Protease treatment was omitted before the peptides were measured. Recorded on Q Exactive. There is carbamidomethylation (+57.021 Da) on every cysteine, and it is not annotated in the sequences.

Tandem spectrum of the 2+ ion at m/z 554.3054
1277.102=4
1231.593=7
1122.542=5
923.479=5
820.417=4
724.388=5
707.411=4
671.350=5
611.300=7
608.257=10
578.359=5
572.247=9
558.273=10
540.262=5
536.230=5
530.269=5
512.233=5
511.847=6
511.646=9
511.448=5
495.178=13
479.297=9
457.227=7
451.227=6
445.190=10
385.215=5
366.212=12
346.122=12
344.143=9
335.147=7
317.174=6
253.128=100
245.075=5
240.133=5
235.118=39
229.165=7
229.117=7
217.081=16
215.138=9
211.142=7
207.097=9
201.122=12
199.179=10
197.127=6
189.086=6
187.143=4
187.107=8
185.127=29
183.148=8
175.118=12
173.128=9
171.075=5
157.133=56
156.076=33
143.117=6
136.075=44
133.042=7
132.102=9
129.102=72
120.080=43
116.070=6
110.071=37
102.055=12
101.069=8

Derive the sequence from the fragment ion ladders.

Precursor (2+) at m/z 554.3054: neutral mass 1106.596 Da.

y fragments, read from the C-terminus, starting with one water and one proton (19.018):
y1 156.076: +137.058 = H
y2 253.128: +97.052 = P
y3 366.212: +113.084 = L/I
y4 479.297: +113.085 = L/I
y5 578.359: +99.062 = V
y6 707.411: +129.052 = E
y8 923.479: +216.068 = possibly D + T, or E + S (order not shown)
Last y ion to MH+: 184.12 = possibly A + L/I (order not shown)

From these steps alone: <184.12><216.068>EVLLPH. Each L may be isoleucine.

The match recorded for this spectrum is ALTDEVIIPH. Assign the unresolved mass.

AL weighs 184.121, for the gap of 184.12.
TD weighs 216.075, for the gap of 216.068.
Peptide mass: 1106.597 Da (calculated).

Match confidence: near certain
Peak identities: [(102.055, "E immonium"), (110.071, "H immonium"), (156.076, "y(1)"), (157.133, "a(2)"), (185.127, "b(2)"), (235.118, "y(2)-18"), (253.128, "y(2)"), (344.143, "DEV internal"), (346.122, "TDE internal"), (366.212, "y(3)"), (445.190, "TDEV internal"), (457.227, "DEVI internal"), (479.297, "y(4)"), (512.233, "b(5)-18"), (578.359, "y(5)"), (611.300, "b(6)-18"), (707.411, "y(6)"), (724.388, "b(7)-18"), (923.479, "y(8)")]